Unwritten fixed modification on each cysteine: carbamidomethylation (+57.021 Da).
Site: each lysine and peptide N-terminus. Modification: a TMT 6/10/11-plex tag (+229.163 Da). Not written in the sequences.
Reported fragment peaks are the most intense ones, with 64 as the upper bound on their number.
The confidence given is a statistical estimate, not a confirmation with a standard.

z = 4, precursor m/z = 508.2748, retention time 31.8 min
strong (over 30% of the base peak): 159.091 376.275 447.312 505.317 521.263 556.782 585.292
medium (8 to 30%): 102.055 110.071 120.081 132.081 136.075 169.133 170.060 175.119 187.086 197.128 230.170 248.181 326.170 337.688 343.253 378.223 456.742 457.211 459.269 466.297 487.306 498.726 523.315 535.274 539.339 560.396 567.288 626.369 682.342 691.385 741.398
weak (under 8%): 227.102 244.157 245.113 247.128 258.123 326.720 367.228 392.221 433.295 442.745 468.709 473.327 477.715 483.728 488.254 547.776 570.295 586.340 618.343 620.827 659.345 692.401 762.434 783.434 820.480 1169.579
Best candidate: HVGPYEEAGVAWEK
Confidence: 99%
Mass error: +1.3 ppm
Bond coverage: 11 of 13
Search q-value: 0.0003
Protein match: GyrI-like domain-containing protein (E8L03_16795, A0ABX6NKB6)
Taxon: Oceanidesulfovibrio marinus
Order not fixed by the main ion series: P4-Y5, A11-W12
Peak assignments:
376.275 y1 +K
505.317 y2 +E
762.434 y4 +AW
367.228 b1 +H
466.297 b2 +V
523.315 b3 +G
783.434 b5 +PY
392.221 b5^2+
456.742 b6^2+ +E
521.263 b7^2+ +E
556.782 b8^2+ +A
1169.579 b9 +G
585.292 b9^2+
487.306 y2-H2O
244.157 y2-H2O^2+
337.688 y3-NH3^2+
547.776 b8-H2O^2+
258.123 internal-AW
102.055 imm E
110.071 imm H
136.075 imm Y
159.091 imm W
230.170 tag ion

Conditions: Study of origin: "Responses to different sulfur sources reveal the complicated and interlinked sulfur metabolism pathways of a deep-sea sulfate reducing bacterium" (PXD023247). The sample analysed here came from Oceanidesulfovibrio marinus. Sample conditions: run type: fraction series; strain: CS1; material: cells. Protease: trypsin. Instrument: Q Exactive Plus; fragmentation: HCD.